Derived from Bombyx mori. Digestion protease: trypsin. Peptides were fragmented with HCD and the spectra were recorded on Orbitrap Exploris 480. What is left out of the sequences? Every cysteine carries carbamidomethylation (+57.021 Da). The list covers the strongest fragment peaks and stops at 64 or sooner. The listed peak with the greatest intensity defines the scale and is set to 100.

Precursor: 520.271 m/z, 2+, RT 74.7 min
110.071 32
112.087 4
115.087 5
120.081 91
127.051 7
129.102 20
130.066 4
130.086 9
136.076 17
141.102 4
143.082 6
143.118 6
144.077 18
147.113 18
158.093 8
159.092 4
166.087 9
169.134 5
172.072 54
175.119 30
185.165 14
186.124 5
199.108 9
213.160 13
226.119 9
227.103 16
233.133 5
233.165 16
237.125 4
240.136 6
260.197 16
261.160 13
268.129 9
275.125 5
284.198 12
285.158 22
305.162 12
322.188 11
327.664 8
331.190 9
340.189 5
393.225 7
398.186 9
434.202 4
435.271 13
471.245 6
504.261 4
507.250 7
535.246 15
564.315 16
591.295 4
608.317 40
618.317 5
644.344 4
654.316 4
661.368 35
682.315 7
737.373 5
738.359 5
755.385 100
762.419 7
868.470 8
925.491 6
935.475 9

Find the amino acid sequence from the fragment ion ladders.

Taking the precursor at m/z 520.271 with its charge of 2+, we get a neutral mass of 1038.527 Da.

y series, reading in from the C-terminus, initial value water plus a proton (19.018):
y1 175.119: +156.101 = R
y2 322.188: +147.069 = F
y3 393.225: +71.037 = A
y5 608.317: +215.092 = a gap that could be N + T, or Q + S
y6 755.385: +147.068 = F
y7 868.470: +113.085 = L/I
y8 925.491: +57.021 = G
Gap from the last y ion to MH+: 114.04 = N

Reading the b ions from the N-terminus, with a proton (1.007) as the start:
b2 172.072: +171.065 = a gap that could be G + N
b3 285.158: +113.086 = L/I

Partial sequence: NGLF{215.092}AFR. I and L are not distinguished.

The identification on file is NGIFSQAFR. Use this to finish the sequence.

The gap of 215.092 is SQ, calculated 215.091.
Its calculated mass is 1038.525 Da, and the precursor gives 1038.527.

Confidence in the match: confident
Peaks accounted for:
ion	m/z
y6	755.385
imm F	120.081
b2	172.072
y5	608.317
y1	175.119
b3	285.158
a2	144.077
internal IF-CO	233.165
internal IF	261.160
y2-NH3	305.162
y2	322.188
b3-NH3	268.129
y1-NH3	158.093
y7	868.470
y3	393.225
y8	925.491
y6-H2O	737.373
y6-NH3	738.359
internal FSQA	434.202
y4-NH3	504.261
y5-NH3	591.295
imm R-NH3	112.087
Probable co-eluting peptide: M[Oxidation]LHHFLTPEIFR (3+), giving b3 398.186, y3 435.271, b4 535.246, y4 564.315, y5 661.368, b5 682.315, y6 762.419